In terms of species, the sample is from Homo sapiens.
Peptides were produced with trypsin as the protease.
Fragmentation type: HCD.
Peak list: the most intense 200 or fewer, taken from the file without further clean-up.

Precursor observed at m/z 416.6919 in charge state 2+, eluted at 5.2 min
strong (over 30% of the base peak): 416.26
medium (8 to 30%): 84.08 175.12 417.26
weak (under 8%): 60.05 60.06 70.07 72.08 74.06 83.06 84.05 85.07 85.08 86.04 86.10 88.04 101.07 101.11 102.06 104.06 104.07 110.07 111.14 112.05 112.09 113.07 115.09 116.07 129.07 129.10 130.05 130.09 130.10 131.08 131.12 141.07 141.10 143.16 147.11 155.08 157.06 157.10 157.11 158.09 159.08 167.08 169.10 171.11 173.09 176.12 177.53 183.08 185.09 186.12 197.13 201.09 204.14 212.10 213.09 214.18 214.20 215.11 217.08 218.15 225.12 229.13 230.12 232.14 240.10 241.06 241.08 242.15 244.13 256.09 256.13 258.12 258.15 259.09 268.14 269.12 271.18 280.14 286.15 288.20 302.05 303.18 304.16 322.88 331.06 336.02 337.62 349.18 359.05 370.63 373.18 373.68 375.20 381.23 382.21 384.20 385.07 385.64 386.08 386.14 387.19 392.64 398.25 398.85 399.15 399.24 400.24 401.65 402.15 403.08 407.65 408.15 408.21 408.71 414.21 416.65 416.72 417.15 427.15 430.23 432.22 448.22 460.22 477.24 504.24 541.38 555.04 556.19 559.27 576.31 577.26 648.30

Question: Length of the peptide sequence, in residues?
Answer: Number of residues: 8.

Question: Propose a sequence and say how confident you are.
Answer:
  SPAEGSER	0.98

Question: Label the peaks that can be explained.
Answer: 60.05 a1, 70.07 immonium P, 84.05 immonium E-H2O, 102.06 immonium E, 112.09 immonium R-NH3, 157.10 a2, 157.11 y1-H2O, 158.09 y1-NH3, 167.08 b2-H2O, 175.12 y1, 176.12 y1 M+1, 185.09 b2, 256.13 b3, 286.15 y2-H2O, 304.16 y2, 373.18 y7^2, 373.68 y7^2 M+1, 448.22 y4, 577.26 y5, 648.30 y6

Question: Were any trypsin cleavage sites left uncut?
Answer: None were missed.

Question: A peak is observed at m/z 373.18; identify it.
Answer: The ion at m/z 373.18 is y7^2, corresponding to the last 7 residues (PAEGSER), charge 2+.

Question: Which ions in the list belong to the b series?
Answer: b2 and b3.